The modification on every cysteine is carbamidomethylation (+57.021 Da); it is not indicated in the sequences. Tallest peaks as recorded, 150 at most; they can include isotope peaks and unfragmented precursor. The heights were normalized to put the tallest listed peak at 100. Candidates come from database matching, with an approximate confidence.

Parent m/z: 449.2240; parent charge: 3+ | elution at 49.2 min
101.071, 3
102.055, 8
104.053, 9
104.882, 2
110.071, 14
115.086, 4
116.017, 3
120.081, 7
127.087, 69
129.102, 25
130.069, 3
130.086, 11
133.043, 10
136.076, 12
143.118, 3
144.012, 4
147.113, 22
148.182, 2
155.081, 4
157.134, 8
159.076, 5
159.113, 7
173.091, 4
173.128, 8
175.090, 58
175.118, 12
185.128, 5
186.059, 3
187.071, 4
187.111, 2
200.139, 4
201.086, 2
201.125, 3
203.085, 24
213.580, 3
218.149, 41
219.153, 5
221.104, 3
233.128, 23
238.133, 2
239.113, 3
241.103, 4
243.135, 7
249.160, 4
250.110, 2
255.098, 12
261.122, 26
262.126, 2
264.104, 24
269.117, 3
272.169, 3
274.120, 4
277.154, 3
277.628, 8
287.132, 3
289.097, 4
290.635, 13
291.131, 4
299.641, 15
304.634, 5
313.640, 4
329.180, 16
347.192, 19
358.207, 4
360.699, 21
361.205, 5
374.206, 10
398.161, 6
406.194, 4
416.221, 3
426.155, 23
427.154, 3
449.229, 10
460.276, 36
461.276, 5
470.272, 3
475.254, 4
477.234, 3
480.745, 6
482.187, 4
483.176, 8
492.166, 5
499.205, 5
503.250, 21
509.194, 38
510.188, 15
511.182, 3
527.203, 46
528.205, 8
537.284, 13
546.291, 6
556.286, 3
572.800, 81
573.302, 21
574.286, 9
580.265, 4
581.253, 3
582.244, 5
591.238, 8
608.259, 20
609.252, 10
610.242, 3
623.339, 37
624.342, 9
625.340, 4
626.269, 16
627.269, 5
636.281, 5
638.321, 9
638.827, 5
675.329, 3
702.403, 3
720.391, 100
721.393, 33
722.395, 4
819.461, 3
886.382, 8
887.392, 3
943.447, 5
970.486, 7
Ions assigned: Imm-E 102.06; Imm-H 110.07; y1-H2O 129.10; y1-NH3 130.09; a1 133.04; Imm-Y 136.08; y1 147.11; internal-EA-CO 173.09; y2-H2O 200.14; internal-EA 201.09; y2-NH3 201.13; b4++ 213.58; y2 218.15; y2 isotope 219.15; internal-HT-H2O 221.10; internal-PY-CO 233.13; internal-HT 239.11; internal-IE 243.14; internal-YI-CO 249.16; b5-H2O++ 255.10; internal-PY 261.12; internal-PY isotope 262.13; b5++ 264.10; internal-YI 277.15; b3 289.10; b6-H2O++ 304.63; b6++ 313.64; y3-H2O 329.18; y3 347.19; y6++ 360.70; internal-PYI 374.21; a4 398.16; internal-YIE 406.19; b4 426.16; b4 isotope 427.15; y4 460.28; y4 isotope 461.28; internal-YIEA 477.23; a5 499.21; internal-PYIE 503.25; b5-H2O 509.19; b5 527.20; b5 isotope 528.21; y10-NH3++ 556.29; internal-PYIEA 574.29; b6-H2O 608.26; y5 623.34; y5 isotope 624.34; y5 2nd isotope 625.34; b6 626.27; b6 isotope 627.27; y6 720.39; y6 isotope 721.39; y6 2nd isotope 722.40; y7 819.46; b8 886.38; b8 isotope 887.39
Sequences that fit:
  CGAHTVPYIEAK (prob. 0.99)
Formula: C59H92N16O18S; Calculated monoisotopic mass: 1344.6496 Da; Cleavages seen: 9 of 11; Order not fixed by the main ion series: C1-A3

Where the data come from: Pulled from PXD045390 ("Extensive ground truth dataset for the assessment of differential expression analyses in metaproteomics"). The sample was digested using trypsin. The fragmentation method was HCD, and the measurements were made on Orbitrap Exploris 480.